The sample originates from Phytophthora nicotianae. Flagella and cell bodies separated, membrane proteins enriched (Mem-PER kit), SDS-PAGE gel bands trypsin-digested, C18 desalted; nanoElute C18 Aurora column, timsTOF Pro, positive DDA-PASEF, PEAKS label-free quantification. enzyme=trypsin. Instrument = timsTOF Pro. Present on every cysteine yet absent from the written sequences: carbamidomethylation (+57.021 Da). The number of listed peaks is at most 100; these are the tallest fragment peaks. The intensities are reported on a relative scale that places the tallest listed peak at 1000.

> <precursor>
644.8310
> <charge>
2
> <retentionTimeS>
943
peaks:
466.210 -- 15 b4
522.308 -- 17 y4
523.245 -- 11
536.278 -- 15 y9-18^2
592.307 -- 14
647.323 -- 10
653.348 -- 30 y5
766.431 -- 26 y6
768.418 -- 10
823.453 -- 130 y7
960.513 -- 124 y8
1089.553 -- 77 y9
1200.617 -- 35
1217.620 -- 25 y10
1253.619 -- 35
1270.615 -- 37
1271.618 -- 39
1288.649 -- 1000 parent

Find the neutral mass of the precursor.
Applying (m/z − 1.00728) × 2 yields 1287.647 Da.

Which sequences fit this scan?
AQEHGLMYIAR
Chance of being right: 99%

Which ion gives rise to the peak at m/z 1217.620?
At m/z 1217.620: y10, corresponding to the last 10 residues (QEHGLMYIAR), charge 1+.

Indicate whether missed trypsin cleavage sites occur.
Missed sites: 0.

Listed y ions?
y4, y5, y6, y7, y8, y9 and y10.